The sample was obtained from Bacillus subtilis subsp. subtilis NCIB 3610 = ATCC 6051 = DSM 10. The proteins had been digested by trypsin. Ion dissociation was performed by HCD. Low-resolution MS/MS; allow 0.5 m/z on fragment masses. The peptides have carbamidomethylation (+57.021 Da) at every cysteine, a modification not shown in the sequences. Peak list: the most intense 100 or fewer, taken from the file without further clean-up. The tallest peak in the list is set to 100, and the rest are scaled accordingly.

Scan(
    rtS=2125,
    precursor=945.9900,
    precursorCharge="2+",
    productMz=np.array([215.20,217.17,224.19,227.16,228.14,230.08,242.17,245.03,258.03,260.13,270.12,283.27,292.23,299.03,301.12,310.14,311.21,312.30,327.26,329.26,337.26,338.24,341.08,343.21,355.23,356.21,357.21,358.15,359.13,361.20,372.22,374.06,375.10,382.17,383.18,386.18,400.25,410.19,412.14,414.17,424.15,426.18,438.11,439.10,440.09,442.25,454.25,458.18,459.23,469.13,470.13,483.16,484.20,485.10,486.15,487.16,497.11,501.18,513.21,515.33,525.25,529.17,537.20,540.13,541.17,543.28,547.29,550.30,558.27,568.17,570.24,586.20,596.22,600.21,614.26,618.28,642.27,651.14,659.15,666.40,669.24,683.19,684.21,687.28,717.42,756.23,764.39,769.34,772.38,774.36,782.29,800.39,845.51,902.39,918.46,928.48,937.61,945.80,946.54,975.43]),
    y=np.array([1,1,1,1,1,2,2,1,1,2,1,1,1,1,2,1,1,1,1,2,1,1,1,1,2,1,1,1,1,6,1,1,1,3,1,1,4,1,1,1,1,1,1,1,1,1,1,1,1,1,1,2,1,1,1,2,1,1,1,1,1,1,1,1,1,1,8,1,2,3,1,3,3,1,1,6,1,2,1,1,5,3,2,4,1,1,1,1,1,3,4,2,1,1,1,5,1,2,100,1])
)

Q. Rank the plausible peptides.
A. {"KLIMGTSADYKPFEYK": "99%"}

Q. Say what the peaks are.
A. 224.19 b2-18, 242.17 b2, 310.14 y2, 327.26 a3, 337.26 b3-18, 355.23 b3, 356.21 b3+i, 439.10 y3, 458.18 a4, 469.13 b4-17, 486.15 b4, 515.33 a5, 525.25 b5-18, 543.28 b5, 586.20 y4, 683.19 y5

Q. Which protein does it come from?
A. Arginine-binding extracellular protein ArtP (artP, P54535), residues 33 to 48.

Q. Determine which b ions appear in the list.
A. b2, b3, b4 and b5.

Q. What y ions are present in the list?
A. y2, y3, y4 and y5.